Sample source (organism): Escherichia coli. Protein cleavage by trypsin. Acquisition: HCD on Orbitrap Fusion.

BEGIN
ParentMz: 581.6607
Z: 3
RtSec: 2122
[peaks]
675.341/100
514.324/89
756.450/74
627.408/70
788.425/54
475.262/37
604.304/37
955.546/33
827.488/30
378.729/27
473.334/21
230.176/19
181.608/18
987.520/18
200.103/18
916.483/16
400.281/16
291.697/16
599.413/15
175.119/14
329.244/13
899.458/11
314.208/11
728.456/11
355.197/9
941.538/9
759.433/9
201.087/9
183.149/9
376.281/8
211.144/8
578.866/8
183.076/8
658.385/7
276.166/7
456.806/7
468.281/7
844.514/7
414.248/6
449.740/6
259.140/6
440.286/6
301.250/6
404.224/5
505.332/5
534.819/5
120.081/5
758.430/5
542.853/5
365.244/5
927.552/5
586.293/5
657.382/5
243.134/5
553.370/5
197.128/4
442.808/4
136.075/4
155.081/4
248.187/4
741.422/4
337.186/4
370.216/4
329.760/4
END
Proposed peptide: (+229.16)-VANLEAQLAEAQTR
Confidence: firm, 99%
Theoretical neutral mass: 1741.9526 Da | Explained intensity: 56% | Taxon: Escherichia coli | Neutral mass: 1741.960 Da
Peak identities:
675.341 → y6
756.450 → b5
627.408 → b4
788.425 → y7
475.262 → y4
604.304 → y5
955.546 → b7
827.488 → b6
987.520 → y9
200.103 → internal AQ
916.483 → y8
175.119 → y1
899.458 → y8-NH3
201.087 → internal EA
183.076 → internal EA-H2O
276.166 → y2
449.740 → y8-H2O 2+
259.140 → y2-NH3
404.224 → y3
586.293 → y5-H2O
243.134 → internal LE